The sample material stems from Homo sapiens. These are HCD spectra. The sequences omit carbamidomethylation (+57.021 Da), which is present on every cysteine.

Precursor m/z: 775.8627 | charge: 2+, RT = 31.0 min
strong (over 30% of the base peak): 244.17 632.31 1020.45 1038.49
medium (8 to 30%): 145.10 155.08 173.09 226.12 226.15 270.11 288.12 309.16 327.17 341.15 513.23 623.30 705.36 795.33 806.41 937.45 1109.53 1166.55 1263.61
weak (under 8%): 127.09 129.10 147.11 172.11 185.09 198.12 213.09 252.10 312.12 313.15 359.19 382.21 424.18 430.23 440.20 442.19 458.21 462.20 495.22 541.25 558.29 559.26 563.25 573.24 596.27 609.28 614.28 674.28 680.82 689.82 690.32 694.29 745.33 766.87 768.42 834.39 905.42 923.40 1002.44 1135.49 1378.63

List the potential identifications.
TADPGATMTFQADPK
Probability correct: 0.99

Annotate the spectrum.
- 147.11: y1 +K
- 244.17: y2 +P
- 359.19: y3 +D
- 430.23: y4 +A
- 558.29: y5 +Q
- 705.36: y6 +F
- 806.41: y7 +T
- 937.45: y8 +M
- 1038.49: y9 +T
- 1109.53: y10 +A
- 1166.55: y11 +G
- 1263.61: y12 +P
- 632.31: y12 2+
- 1378.63: y13 +D
- 689.82: y13 2+
- 173.09: b2 +TA
- 288.12: b3 +D
- 442.19: b5 +PG
- 513.23: b6 +A
- 614.28: b7 +T
- 129.10: y1-H2O
- 226.15: y2-H2O
- 623.30: y12-H2O 2+
- 680.82: y13-H2O 2+
- 155.08: b2-H2O
- 270.11: b3-H2O
- 424.18: b5-H2O
- 495.22: b6-H2O
- 596.27: b7-H2O
- 145.10: a2
- 185.09: DP-CO internal
- 213.09: DP internal
- 226.12: PGA internal
- 327.17: PGAT internal
- 341.15: ADPG internal
- 458.21: PGATM internal
- 462.20: FQAD internal
- 690.32: y13 2+ iso1

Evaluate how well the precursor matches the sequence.
The deviation from the calculated m/z of 775.8614 is +1.7 ppm.

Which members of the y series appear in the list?
y1, y2, y3, y4, y5, y6, y7, y8, y9, y10, y11, y12 and y13.